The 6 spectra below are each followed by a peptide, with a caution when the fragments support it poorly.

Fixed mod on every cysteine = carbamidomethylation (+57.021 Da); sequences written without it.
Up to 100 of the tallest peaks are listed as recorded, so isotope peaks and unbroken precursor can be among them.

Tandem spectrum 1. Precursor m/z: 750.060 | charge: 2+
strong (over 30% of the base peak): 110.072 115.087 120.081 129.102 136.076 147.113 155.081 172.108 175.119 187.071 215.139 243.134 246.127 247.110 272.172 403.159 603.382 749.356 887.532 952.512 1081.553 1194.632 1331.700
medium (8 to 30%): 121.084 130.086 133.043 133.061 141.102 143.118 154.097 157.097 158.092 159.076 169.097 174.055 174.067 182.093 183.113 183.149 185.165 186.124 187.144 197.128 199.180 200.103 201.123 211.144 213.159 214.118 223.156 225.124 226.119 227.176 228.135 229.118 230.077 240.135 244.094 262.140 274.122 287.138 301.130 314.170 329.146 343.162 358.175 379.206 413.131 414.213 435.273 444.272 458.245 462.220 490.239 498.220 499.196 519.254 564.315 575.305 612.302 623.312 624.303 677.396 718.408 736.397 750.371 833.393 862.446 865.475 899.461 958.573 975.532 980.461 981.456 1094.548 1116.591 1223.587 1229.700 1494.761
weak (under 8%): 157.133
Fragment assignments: no ion series assigned
Assignment: unassigned
Measured neutral mass: 1498.105 Da

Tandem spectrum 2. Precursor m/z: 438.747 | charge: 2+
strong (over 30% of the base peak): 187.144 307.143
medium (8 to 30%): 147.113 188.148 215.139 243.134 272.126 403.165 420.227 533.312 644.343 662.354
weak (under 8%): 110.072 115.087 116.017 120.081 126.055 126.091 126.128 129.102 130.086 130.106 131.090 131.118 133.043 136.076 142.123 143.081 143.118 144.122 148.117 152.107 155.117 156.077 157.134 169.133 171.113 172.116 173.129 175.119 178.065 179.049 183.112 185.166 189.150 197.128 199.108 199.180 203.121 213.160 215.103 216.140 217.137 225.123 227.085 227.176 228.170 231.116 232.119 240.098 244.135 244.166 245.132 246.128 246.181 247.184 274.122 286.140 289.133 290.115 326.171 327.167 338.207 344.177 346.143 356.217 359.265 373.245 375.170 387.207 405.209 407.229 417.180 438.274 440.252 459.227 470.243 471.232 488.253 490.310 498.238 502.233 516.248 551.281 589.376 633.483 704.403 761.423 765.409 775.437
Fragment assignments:
147.11 → y1+
307.14 → y2+
420.23 → y3+
533.31 → y4+
662.35 → y5+
775.44 → y6+
215.14 → b2+
129.10 → y1-H2O+
130.09 → y1-NH3+
289.13 → y2-H2O+
290.12 → y2-NH3+
644.34 → y5-H2O+
197.13 → b2-H2O+
326.17 → b3-H2O+
187.14 → a2+
199.18 → internal LL-CO
225.12 → internal LE-H2O
227.18 → internal LL
243.13 → internal LE
246.13 → internal LC-CO
274.12 → internal LC
338.21 → internal LEL-H2O
356.22 → internal LEL
387.21 → internal LLC
516.25 → internal ELLC
133.04 → immonium C(cam)
130.11 → y1-H2O+ isotope
131.09 → y1-NH3+ isotope
148.12 → y1+ isotope
188.15 → a2+ isotope
189.15 → a2+ 2nd isotope
216.14 → b2+ isotope
244.14 → internal LE isotope
Assignment: TLELLCK
Match probability: 0.98
Could also be: none found
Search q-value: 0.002
Measured neutral mass: 875.479 Da

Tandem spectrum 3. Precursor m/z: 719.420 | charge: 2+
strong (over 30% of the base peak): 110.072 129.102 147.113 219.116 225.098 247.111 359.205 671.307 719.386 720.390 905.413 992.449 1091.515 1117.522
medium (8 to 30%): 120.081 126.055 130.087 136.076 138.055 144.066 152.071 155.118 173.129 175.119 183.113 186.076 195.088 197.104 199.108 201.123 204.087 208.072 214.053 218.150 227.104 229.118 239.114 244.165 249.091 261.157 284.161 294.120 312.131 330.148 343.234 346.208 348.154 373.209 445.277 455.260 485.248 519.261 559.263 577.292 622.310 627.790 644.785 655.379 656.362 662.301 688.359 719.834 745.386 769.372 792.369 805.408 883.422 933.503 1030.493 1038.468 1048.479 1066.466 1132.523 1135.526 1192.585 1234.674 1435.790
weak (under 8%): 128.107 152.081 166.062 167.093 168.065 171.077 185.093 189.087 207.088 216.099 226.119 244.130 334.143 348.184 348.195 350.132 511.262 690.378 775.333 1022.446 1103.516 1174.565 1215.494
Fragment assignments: no ion series assigned
Assignment: unknown
Measured neutral mass: 1436.825 Da

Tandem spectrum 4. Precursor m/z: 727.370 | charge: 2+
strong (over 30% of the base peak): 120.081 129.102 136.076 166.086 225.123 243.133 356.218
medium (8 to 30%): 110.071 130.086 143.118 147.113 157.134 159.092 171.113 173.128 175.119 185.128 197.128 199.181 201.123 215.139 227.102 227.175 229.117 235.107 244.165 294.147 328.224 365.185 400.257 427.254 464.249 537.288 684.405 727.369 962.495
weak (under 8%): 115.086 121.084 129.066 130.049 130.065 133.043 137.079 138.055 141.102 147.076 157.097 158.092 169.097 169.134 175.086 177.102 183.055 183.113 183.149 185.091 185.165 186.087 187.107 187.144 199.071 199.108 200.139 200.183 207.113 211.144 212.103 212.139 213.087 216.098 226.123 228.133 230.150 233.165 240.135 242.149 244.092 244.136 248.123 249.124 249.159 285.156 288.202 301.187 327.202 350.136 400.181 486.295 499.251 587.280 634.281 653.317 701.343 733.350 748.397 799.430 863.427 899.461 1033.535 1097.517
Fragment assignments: no ion series assigned
Assignment: unidentified
Measured neutral mass: 1452.725 Da

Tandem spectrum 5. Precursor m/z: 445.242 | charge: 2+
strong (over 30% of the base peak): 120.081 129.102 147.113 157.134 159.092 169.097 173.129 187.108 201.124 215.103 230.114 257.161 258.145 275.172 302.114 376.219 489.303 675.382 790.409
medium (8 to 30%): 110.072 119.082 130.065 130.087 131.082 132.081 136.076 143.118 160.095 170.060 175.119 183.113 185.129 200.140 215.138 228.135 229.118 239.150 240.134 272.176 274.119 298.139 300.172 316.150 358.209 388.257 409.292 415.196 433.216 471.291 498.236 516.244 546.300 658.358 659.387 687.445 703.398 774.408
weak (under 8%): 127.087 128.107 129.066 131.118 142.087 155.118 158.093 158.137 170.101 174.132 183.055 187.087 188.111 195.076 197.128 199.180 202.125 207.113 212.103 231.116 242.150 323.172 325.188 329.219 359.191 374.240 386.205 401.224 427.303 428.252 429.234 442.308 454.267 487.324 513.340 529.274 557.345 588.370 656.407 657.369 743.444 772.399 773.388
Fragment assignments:
147.11 → y1+
275.17 → y2+
376.22 → y3+
489.30 → y4+
675.38 → y5+
790.41 → y6+
215.10 → b2+
129.10 → y1-H2O+
130.09 → y1-NH3+
257.16 → y2-H2O+
258.15 → y2-NH3+
358.21 → y3-H2O+
359.19 → y3-NH3+
471.29 → y4-H2O+
657.37 → y5-H2O+
658.36 → y5-NH3+
772.40 → y6-H2O+
773.39 → y6-NH3+
187.11 → a2+
415.20 → internal DWL
516.24 → internal DWLT
529.27 → internal WLTQ
159.09 → immonium W
160.10 → immonium W isotope
188.11 → a2+ isotope
Assignment: VDWLTQK
Match probability: 0.98
Could also be: none found
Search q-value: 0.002
Measured neutral mass: 888.469 Da

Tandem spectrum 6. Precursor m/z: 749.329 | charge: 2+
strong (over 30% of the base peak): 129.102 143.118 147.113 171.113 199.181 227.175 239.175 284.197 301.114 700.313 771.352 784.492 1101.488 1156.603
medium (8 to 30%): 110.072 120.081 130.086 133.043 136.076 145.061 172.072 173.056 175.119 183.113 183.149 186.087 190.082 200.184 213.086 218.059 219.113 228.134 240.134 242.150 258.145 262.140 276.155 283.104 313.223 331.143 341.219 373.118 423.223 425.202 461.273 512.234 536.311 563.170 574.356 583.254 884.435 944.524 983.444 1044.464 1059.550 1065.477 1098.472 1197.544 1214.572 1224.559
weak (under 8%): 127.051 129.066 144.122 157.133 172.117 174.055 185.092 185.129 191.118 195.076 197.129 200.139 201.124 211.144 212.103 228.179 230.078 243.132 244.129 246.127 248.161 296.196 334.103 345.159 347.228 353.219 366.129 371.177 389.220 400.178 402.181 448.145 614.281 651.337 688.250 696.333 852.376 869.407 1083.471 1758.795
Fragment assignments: no ion series assigned
Assignment: not identified
Measured neutral mass: 1496.643 Da

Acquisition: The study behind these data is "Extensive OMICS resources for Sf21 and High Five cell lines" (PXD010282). Organisms in this study: Spodoptera frugiperda and Trichoplusia ni. The proteins had been digested by trypsin. Fragments with a clear isotope pattern were recalculated as singly charged ions.